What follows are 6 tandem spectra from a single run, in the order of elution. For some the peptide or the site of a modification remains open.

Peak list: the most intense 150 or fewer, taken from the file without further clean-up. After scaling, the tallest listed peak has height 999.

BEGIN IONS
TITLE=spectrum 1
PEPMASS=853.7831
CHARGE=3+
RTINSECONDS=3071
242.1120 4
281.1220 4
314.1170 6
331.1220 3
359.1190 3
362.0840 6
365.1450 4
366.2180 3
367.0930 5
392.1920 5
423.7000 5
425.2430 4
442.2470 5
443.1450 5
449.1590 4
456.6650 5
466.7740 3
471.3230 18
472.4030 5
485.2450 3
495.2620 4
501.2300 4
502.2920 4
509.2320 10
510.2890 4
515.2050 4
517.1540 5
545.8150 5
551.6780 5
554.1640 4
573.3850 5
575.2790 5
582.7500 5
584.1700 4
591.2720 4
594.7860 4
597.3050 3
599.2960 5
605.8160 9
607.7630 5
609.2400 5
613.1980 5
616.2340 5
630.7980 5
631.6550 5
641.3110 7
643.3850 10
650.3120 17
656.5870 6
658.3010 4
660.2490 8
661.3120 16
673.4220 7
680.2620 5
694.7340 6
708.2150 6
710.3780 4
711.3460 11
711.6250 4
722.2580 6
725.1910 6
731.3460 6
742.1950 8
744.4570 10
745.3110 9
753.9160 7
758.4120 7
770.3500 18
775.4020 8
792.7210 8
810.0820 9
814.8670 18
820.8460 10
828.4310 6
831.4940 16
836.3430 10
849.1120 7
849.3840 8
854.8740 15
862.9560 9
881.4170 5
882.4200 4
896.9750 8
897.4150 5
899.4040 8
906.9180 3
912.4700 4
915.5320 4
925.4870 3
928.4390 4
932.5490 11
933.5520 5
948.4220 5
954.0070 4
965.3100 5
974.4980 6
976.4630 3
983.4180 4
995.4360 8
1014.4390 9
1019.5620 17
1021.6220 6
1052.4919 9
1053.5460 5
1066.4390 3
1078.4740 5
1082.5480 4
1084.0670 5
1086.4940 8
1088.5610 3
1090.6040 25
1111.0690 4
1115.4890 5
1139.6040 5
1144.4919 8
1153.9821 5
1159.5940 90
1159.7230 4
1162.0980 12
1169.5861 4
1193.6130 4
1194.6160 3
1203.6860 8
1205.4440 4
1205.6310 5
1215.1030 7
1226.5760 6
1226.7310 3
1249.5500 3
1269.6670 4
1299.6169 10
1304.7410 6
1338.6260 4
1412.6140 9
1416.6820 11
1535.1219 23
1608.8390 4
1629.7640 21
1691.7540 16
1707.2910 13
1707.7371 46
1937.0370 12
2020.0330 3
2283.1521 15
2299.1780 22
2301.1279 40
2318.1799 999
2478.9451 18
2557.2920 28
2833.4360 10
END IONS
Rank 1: LQPGGSLN(+0.98)ANTSNTIASTSATTPVKK
Est. probability: 0.25
Also possible: LQPGGSLNAN(+0.98)TSNTIASTSATTPVKK (prob. 0.25); LQPGGSLNANTSN(+0.98)TIASTSATTPVKK (prob. 0.25)
Ion assignments under the best match:
- y24, 2318.1799
- y24^2, 1159.5940
- y24-NH3, 2301.1279
- y11, 1090.6040
- y4, 471.3230
- y10, 1019.5620
- y8, 831.4940
- y9, 932.5490
- y7, 744.4570
- y12, 1203.6860
- y6, 673.4220
- y25-NH3^2, 1215.1030
- y13, 1304.7410
- y9 M+1, 933.5520
- y11^2, 545.8150
- y23^2, 1111.0690
- y22^2, 1082.5480
- y10^2, 510.2890
- b14-H2O, 1338.6260
- y9^2, 466.7740
- y20, 2020.0330

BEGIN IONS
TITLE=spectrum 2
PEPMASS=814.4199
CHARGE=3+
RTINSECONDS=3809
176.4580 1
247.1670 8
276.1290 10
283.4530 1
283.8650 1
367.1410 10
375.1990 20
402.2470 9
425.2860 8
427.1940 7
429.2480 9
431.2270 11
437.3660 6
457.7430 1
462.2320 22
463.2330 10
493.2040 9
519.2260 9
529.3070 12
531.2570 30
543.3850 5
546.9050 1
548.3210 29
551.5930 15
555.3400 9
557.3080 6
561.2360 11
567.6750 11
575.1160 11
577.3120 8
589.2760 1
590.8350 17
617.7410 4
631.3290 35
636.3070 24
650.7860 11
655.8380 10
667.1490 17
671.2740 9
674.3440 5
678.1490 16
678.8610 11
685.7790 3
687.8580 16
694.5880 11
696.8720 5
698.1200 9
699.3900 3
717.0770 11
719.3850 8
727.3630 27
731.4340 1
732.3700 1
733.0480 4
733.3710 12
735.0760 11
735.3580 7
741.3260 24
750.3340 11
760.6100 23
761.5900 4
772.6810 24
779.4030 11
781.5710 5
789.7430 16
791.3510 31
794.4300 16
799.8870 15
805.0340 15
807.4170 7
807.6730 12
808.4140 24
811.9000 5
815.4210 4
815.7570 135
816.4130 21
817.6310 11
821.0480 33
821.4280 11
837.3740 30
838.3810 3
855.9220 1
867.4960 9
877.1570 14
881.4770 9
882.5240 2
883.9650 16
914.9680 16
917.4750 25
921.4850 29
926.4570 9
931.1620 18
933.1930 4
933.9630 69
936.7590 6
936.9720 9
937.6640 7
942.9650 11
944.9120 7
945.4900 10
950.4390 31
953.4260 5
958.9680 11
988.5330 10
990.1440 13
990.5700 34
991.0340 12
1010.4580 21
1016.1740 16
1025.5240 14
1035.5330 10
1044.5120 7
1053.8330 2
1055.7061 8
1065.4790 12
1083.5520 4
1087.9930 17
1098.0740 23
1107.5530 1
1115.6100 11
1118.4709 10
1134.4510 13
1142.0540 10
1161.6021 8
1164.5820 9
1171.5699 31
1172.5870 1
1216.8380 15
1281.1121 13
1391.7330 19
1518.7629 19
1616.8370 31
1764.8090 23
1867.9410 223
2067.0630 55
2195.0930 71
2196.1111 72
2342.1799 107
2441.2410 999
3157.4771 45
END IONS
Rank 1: VFQSLPHENKPLTLSNYQTN(-17.03)K
Est. probability: 0.50
Also possible: VFQSLPHENKPLTLSN(-17.03)YQTNK (prob. 0.10); VFQSLPHENKPLTLSNYQ(-17.03)TNK (prob. 0.10)
Ion assignments under the best match:
- parent, 2441.2410
- y20, 2342.1799
- y19 M+1, 2196.1111
- y19, 2195.0930
- y16^2, 933.9630
- y18, 2067.0630
- y11^2, 631.3290
- y20^2, 1171.5699
- y8, 950.4390
- y7, 837.3740
- y5, 636.3070
- parent-H2O^3, 808.4140
- y19^2, 1098.0740
- b4, 462.2320
- b3, 375.1990
- b14-NH3^2, 794.4300
- y18-NH3^2, 1025.5240
- y6, 750.3340
- b4 M+1, 463.2330
- y10, 1164.5820
- internal-SNYQ, 493.2040
- b5-H2O, 557.3080
- y7 M+1, 838.3810
- y19^3, 732.3700

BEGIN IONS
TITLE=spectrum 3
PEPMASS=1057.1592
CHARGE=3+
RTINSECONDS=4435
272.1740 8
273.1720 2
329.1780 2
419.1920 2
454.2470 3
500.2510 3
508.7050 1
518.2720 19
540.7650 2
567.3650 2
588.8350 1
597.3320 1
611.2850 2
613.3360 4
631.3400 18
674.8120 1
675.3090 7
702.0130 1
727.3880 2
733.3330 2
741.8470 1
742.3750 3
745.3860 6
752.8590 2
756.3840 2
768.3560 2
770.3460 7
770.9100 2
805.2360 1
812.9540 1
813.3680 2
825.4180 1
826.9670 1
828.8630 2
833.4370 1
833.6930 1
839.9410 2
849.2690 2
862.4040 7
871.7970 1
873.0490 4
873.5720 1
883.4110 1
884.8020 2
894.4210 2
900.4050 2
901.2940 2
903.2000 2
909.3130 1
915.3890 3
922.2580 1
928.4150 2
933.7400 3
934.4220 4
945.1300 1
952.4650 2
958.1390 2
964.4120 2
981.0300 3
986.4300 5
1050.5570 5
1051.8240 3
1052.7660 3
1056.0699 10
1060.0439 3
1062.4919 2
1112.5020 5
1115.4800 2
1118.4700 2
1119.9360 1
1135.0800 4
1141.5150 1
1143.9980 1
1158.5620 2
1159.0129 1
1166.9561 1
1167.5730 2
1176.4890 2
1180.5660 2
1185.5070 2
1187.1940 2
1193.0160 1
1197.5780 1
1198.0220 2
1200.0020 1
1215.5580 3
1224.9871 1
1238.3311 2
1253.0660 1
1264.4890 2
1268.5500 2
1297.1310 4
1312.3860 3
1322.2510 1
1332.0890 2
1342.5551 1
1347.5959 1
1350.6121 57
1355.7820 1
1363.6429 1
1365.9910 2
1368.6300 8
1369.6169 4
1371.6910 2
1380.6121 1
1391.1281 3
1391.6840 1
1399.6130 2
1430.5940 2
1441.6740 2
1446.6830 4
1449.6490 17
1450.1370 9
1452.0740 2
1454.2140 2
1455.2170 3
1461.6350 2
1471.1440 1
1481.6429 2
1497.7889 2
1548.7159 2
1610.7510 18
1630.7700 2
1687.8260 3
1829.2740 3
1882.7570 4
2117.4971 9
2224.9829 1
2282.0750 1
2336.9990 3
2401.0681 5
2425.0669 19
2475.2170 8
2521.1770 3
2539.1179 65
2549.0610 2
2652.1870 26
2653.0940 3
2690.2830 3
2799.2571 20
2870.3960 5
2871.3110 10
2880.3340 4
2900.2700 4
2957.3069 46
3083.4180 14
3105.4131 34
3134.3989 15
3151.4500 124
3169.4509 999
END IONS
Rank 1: VLSAM(+15.99)INSNDDNGVLAGNW(+15.99)SGTYTGGRDPR
Est. probability: 0.30
Ion assignments:
- parent, 3169.4509
- y24, 2539.1179
- y12-H2O, 1350.6121
- y28, 2957.3069
- y25, 2652.1870
- y26, 2799.2571
- y23, 2425.0669
- b5, 518.2720
- b6, 631.3400
- y15, 1610.7510
- b28^2, 1449.6490
- y12, 1368.6300
- y2, 272.1740
- y16^2, 862.4040
- y14^2, 770.3460
- b7, 745.3860
- y21^2, 1112.5020
- b28-H2O, 2880.3340
- b6-H2O, 613.3360
- b17, 1687.8260
- b5-H2O, 500.2510
- y26-H2O^2, 1391.1281
- b16, 1630.7700
- y6^2, 329.1780
- y10-NH3, 1062.4919
- y13-NH3^2, 733.3330
- b7-H2O, 727.3880
- y13^2, 741.8470
- b13, 1347.5959

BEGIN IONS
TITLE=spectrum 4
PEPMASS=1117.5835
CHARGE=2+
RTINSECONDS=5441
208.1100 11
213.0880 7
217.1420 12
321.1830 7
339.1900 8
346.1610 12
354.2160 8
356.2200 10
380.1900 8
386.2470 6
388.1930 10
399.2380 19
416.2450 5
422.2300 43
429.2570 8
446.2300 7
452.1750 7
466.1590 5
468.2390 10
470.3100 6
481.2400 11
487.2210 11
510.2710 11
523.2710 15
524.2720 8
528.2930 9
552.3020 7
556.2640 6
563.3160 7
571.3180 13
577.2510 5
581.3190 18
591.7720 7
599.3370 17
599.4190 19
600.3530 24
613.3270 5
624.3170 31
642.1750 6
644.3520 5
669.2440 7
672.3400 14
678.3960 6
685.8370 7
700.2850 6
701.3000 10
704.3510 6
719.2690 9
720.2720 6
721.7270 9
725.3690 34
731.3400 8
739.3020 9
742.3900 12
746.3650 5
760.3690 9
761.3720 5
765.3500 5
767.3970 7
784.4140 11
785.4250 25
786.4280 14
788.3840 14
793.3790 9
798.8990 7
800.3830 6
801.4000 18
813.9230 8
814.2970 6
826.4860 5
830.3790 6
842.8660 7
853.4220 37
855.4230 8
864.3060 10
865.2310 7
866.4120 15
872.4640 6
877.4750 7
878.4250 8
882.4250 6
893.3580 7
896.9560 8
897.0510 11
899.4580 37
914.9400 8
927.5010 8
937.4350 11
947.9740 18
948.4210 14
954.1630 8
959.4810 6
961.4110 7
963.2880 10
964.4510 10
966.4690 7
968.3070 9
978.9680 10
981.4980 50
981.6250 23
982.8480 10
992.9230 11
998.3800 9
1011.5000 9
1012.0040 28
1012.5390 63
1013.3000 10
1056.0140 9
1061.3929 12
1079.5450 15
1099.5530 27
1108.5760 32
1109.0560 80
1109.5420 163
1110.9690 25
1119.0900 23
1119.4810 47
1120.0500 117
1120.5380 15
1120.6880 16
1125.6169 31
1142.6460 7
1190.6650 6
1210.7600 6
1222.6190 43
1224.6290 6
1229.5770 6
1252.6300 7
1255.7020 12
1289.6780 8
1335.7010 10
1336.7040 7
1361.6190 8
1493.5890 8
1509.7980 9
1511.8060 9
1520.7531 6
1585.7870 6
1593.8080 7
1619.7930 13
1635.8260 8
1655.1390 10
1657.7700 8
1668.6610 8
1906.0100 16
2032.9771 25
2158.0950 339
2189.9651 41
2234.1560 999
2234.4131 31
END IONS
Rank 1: VLETK(+27.99)WNLLQQQTTTTSSK
Est. probability: 0.55
Also possible: (+27.99)-VLETKWNLLQQQTTTTSSK (prob. 0.30)
Organism: Homo sapiens
Ion assignments under the best match:
- parent, 2234.1560
- y10, 1109.5420
- parent-NH3^2, 1109.0560
- b8, 1012.5390
- y9, 981.4980
- y4, 422.2300
- y11, 1222.6190
- y8, 853.4220
- b7, 899.4580
- y7, 725.3690
- parent-H2O^2, 1108.5760
- b9, 1125.6169
- y6, 624.3170
- b6, 785.4250
- b5-H2O, 581.3190
- b5, 599.3370
- y5, 523.2710
- b6 M+1, 786.4280
- y9-NH3, 964.4510
- y12, 1335.7010
- b12, 1509.7980
- y17^2, 1011.5000
- y14, 1635.8260
- y5 M+1, 524.2720
- b9^2, 563.3160
- b6-H2O, 767.3970
- y12 M+1, 1336.7040
- b13-NH3, 1593.8080
- b7-NH3, 882.4250

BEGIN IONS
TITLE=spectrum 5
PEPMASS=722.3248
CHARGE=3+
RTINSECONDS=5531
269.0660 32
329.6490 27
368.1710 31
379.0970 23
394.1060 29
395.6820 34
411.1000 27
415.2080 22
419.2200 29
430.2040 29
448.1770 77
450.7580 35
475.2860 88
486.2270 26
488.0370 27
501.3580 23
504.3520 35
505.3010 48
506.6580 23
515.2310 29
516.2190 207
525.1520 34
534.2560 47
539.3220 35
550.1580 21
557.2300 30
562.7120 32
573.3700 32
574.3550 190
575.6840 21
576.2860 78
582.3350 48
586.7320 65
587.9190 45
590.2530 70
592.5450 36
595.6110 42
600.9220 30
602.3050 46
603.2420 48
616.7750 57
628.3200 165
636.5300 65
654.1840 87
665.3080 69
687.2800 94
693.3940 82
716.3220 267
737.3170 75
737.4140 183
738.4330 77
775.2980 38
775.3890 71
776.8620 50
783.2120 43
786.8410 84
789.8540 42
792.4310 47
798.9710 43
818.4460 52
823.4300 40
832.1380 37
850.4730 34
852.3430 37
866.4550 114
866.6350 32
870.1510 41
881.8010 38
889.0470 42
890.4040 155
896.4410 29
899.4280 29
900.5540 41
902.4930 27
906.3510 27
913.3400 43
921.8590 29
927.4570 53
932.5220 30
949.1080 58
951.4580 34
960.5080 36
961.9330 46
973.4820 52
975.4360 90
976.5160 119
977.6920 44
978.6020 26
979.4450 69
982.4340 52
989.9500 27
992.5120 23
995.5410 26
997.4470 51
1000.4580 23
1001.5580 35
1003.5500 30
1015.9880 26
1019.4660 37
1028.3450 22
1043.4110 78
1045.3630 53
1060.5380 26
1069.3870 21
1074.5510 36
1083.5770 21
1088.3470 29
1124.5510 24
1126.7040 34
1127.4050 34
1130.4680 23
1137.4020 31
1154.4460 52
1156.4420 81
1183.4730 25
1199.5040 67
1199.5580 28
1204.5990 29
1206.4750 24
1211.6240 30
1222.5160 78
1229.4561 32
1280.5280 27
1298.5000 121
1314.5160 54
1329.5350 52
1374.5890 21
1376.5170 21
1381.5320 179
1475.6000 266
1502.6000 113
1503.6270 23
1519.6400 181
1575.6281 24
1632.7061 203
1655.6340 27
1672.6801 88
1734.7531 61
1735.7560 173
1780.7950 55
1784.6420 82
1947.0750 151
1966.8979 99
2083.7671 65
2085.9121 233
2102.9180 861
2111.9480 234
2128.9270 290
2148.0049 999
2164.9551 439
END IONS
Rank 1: QAWFIENEEQEYVQTVK, carrying an aluminium ion in place of three protons (+23.958 Da) at an undetermined site
Est. probability: 0.40
Ion assignments:
- parent, 2164.9551
- parent-H2O^3, 716.3220
- b4-NH3, 516.2190
- y13, 1632.7061
- y5, 574.3550
- y6, 737.4140
- y12, 1519.6400
- b5-H2O, 628.3200
- y7, 890.4040
- y12-NH3, 1502.6000
- y11-NH3^2, 687.2800
- y4, 475.2860
- b13-H2O, 1672.6801
- b6, 775.3890
- b3-H2O, 368.1710
- b4-H2O, 515.2310
- b8-H2O, 1000.4580
- b9-NH3, 1130.4680

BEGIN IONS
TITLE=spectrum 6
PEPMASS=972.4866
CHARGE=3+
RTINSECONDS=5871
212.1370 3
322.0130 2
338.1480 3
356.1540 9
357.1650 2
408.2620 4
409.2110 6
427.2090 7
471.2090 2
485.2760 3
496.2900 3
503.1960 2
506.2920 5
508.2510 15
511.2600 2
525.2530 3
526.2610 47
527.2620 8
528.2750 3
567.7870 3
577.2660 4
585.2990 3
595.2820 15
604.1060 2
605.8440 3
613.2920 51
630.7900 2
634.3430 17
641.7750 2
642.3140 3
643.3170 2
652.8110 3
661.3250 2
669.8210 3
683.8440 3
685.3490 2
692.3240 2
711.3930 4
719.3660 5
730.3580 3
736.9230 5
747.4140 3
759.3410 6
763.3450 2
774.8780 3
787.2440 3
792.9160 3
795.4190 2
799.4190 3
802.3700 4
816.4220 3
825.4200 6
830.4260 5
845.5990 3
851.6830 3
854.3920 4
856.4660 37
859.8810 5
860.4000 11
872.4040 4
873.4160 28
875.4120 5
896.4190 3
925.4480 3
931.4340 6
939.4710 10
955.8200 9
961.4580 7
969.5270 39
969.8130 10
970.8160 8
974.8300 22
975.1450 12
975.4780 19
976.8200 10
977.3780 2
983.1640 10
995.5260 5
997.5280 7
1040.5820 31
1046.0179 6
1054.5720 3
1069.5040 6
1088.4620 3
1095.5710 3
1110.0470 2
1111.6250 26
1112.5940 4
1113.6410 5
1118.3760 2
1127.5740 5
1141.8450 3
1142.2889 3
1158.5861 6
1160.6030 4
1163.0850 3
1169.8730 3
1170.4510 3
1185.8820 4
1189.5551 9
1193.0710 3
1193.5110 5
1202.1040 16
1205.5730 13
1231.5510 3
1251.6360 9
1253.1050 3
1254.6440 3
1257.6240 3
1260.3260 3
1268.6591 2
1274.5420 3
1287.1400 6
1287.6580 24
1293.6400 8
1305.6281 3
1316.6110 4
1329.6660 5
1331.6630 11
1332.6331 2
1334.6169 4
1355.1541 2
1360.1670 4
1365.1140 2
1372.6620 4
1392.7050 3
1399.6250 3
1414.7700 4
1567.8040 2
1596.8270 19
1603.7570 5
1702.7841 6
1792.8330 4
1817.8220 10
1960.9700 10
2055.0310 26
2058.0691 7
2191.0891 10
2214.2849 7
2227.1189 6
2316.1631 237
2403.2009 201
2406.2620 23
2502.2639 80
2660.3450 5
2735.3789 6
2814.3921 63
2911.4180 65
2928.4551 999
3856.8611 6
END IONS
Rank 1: GGPGSAVSPYPTFN(+0.98)PSSDVAALHKAIM(+15.99)VK
Est. probability: 0.35
Also possible: GGPGSAVSPYPTFNPSSDVAALHKAIM(+15.99)VK as its M+1 isotope (prob. 0.15)
Ion assignments under the best match:
- b8, 613.2920
- b7, 526.2610
- b10, 873.4160
- b8-H2O, 595.2820
- b7-H2O, 508.2510
- b25^2, 1205.5730
- b5, 356.1540
- b7 M+1, 527.2620
- y4, 506.2920
- a8, 585.2990
- b5-H2O, 338.1480
- b26-H2O^2, 1253.1050
- y27-NH3^2, 1392.7050
- b9-H2O, 692.3240

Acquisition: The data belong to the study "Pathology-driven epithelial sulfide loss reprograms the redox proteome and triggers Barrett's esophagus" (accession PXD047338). The sample was sourced from Homo sapiens. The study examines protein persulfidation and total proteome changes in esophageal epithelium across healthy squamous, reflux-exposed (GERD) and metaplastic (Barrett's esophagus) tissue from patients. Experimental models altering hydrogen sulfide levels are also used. Sample details: material: esophageal biopsy. Protein digestion was performed with trypsin. Instrument for these spectra: timsTOF Pro 2.